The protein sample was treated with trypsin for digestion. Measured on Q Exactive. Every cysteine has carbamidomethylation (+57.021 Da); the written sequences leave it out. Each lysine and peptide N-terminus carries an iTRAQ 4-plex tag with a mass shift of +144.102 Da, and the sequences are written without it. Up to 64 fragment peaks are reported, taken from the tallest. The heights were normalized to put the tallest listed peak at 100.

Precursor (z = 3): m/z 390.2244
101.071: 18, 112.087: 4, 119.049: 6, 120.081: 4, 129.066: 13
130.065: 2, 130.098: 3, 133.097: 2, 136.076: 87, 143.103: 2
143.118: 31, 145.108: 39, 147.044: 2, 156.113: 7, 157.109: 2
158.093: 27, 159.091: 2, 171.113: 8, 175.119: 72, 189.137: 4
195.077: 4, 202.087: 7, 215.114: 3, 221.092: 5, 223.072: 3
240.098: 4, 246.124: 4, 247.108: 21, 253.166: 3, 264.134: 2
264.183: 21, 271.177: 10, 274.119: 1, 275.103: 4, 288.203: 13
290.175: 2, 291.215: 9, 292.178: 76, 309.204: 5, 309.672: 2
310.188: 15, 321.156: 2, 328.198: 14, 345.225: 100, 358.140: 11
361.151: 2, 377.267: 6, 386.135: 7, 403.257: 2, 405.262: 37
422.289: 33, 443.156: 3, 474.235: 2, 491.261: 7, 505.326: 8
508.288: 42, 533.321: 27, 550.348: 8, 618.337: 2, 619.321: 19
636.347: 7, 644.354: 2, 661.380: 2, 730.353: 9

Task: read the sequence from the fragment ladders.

The uncharged mass of the precursor at m/z 390.2244 (3+) is 1167.651 Da.

The y ladder begins at 19.018 (water plus a proton) and is read from the C-terminus:
y1 175.119: +156.101 = R
y2 288.203: +113.084 = L/I
y3 345.225: +57.022 = G
y4 508.288: +163.063 = Y
y5 636.347: +128.059 = Q
MH+ minus the last y ion: 532.31 = residues left unassigned

Beginning at a proton (1.007), read the b ions from the N-terminus:
b1 292.178: +291.171 = F with the terminal +144.10
b2 405.262: +113.084 = L/I
b3 533.321: +128.059 = Q
b4 661.380: +128.059 = Q

The sequence assigned to this spectrum is FLQQYGLR, and its computed mass is 1167.652 Da. Telling L from I takes more than these masses.

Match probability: 0.99
Annotated peaks: 101.071 immonium Q; 112.087 immonium R-NH3; 120.081 immonium F; 136.076 immonium Y; 143.118 int(GL-CO); 145.108 cleaved tag; 157.109 y1-H2O; 158.093 y1-NH3; 171.113 int(GL); 175.119 y1; 221.092 int(YG); 264.183 a1; 271.177 y2-NH3; 288.203 y2; 292.178 b1; 328.198 y3-NH3; 345.225 y3; 377.267 a2; 405.262 b2; 491.261 y4-NH3; 505.326 a3; 508.288 y4; 533.321 b3; 619.321 y5-NH3; 636.347 y5; 644.354 b4-NH3; 661.380 b4